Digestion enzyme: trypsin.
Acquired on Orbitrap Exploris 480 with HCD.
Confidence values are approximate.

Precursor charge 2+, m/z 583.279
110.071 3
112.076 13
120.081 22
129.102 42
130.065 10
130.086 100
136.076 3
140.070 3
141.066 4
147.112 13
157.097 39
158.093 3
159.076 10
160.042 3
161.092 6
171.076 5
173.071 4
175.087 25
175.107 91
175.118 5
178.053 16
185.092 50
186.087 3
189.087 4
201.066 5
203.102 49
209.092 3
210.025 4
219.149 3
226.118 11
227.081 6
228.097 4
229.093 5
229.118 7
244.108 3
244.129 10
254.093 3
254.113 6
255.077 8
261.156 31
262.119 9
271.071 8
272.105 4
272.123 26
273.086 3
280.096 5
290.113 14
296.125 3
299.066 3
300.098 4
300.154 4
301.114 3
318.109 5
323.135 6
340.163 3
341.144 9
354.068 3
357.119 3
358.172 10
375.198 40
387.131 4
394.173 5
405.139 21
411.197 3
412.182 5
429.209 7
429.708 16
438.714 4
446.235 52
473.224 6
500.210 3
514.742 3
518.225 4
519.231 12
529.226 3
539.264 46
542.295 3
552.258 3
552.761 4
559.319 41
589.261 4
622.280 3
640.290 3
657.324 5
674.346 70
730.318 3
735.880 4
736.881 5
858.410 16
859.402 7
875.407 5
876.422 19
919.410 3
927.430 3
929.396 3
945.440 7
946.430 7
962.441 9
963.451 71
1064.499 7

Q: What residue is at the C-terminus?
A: Lysine, symbol K.

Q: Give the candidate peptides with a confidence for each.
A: {"TTSW[Oxidation]DLANNK": "highly likely"}

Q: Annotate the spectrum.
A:
* 130.086 = y(1)-NH3
* 175.107 = a(2)
* 963.451 = y(8)
* 674.346 = y(6)
* 446.235 = y(4)
* 185.092 = b(2)-H2O
* 203.102 = b(2)
* 129.102 = y(1)-H2O
* 559.319 = y(5)
* 375.198 = y(3)
* 261.156 = y(2)
* 272.123 = b(3)-H2O
* 405.139 = internal SW[Oxidation]D
* 876.422 = y(7)
* 858.410 = y(7)-H2O
* 429.708 = y(7)-H2O 2+
* 290.113 = internal SW[Oxidation]
* 147.112 = y(1)
* 244.129 = y(2)-NH3
* 358.172 = y(3)-NH3
* 262.119 = internal SW[Oxidation]-CO
* 229.118 = internal DL
* 429.209 = y(4)-NH3
* 945.440 = y(8)-H2O
* 946.430 = y(8)-NH3
* 1064.499 = y(9)
* 473.224 = y(8)-H2O 2+
* 161.092 = internal TS-CO
* 657.324 = y(6)-NH3
* 318.109 = internal W[Oxidation]D
* 171.076 = internal TS-H2O
* 229.093 = internal NN
* 518.225 = internal SW[Oxidation]DL
* 300.154 = internal DLA
* 387.131 = internal SW[Oxidation]D-H2O
* 438.714 = y(7) 2+
* 189.087 = internal TS
* 272.105 = internal SW[Oxidation]-H2O
* 186.087 = internal AN
* 542.295 = y(5)-NH3
* 158.093 = internal AN-CO

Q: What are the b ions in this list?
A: b2.

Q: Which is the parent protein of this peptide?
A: Lectin (LE1, P05046, Glycine max), residues 183 to 192.

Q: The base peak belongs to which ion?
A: m/z 130.086 is labelled y(1)-NH3, which refers to the last residue (K), charge 1+ after loss of ammonia.

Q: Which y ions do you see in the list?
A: y1, y2, y3, y4, y5, y6, y7, y8 and y9.